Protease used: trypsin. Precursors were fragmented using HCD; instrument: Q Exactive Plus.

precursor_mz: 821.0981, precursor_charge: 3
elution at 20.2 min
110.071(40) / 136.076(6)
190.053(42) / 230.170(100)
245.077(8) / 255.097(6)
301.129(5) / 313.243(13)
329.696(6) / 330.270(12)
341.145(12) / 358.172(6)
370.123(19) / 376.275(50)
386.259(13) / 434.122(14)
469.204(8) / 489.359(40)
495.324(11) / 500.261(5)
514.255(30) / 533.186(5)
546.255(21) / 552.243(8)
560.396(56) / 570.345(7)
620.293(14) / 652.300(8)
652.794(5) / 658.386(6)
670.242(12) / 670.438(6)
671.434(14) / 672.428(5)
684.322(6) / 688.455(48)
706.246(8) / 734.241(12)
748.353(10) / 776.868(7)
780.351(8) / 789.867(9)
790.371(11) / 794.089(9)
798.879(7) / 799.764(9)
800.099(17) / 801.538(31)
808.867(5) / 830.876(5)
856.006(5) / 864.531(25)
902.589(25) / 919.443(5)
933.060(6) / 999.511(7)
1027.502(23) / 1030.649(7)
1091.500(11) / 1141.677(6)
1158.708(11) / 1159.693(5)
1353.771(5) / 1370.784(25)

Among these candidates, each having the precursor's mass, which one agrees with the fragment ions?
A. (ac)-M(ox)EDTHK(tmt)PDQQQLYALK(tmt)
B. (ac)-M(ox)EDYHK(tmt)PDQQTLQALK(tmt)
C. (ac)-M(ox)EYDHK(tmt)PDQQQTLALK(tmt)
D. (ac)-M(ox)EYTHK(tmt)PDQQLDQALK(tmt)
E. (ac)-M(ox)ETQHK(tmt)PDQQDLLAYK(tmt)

The answer is (ac)-M(ox)EDYHK(tmt)PDQQTLQALK(tmt), option B. The matched b and y ions number 5 for A, 19 for B, 15 for C, 5 for D and 2 for E.

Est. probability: 99%
Marked peaks: {"y1": 376.275, "y2": 489.359, "y3": 560.396, "y4": 688.455, "y5": 801.538, "y6": 902.589, "y7": 1030.649, "y8": 1158.708, "y10": 1370.784, "y11 2+": 864.531, "y12 2+": 933.060, "b1": 190.053, "b3": 434.122, "b5": 734.241, "b6": 1091.500, "b6 2+": 546.255, "b8 2+": 652.300, "b10 2+": 780.351, "b11 2+": 830.876, "y4-NH3": 671.434, "y8-NH3": 1141.677, "y11-NH3 2+": 856.006, "b2-CH4SO": 255.097, "b3-CH4SO": 370.123, "b4-CH4SO": 533.186, "b5-CH4SO": 670.242, "b6-CH4SO": 1027.502, "a5": 706.246, "prec-CH4SO 3+": 799.764, "ED internal": 245.077, "YH internal": 301.129, "PDQ internal": 341.145, "QQT internal": 358.172, "PDQQ internal": 469.204, "HK(tmt) internal": 495.324, "K(tmt)PD internal": 570.345, "YHK(tmt) internal": 658.386, "Imm-H": 110.071, "Imm-Y": 136.076, "intact tag": 230.170, "prec-CH4SO 3+ isotope": 800.099}